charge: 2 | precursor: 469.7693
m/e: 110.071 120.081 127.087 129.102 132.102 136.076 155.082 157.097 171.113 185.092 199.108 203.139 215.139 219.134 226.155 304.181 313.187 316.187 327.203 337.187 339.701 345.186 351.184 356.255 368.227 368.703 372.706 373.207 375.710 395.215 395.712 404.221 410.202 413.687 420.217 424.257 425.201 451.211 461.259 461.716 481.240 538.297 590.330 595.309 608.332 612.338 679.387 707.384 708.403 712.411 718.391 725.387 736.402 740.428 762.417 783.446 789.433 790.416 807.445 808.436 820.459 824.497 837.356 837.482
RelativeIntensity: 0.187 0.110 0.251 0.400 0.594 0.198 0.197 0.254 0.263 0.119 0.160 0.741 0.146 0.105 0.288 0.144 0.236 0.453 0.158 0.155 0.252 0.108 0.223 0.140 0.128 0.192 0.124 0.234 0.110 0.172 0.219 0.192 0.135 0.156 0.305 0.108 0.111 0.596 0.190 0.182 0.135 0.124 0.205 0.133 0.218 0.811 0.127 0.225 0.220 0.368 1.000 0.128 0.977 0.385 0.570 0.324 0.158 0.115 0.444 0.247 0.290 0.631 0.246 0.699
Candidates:
1) TPKPPSQAL: 99%
Modifications: none; Monoisotopic mass: 937.5233 Da; Mass error: +0.8 ppm; Explained intensity: 55%; Bonds covered: 7 of 8; Taxon: Homo sapiens; Observed mass: 937.524 Da
Peak assignments: b7-H2O = 718.391, b7 = 736.402, y6 = 612.338, y2 = 203.139, y8 = 837.482, y1 = 132.102, b8 = 807.445, y7 = 740.428, y8-NH3 = 820.459, int(PK) = 226.155, a2 = 171.113, int(PS-CO) = 157.097, y3-H2O = 313.187, a7 = 708.403, b8-NH3^2 = 395.712, b6 = 608.332, b6-H2O = 590.330, b7^2 = 368.703, b8^2 = 404.221, prec-NH3^2 = 461.259, b8-H2O^2 = 395.215, b2 = 199.108, b8-H2O = 789.433, b3 = 327.203, int(PPSQA) = 481.240, int(PPSQ) = 410.202, y6-NH3 = 595.309, int(PS) = 185.092, b8-NH3 = 790.416, b4 = 424.257

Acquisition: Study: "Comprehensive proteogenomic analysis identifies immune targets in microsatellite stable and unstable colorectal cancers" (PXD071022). Sample: Homo sapiens. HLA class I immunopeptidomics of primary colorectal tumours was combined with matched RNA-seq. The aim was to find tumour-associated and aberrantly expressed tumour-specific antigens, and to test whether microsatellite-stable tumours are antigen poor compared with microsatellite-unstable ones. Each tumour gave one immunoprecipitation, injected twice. Recorded for this sample: material: primary tumor tissue (colon); clinical group: colorectal adenocarcinoma; extract: HLA class I peptides (W6/32 immunoprecipitation). Prep note: protease digestion skipped. Source instrument: Orbitrap Ascend.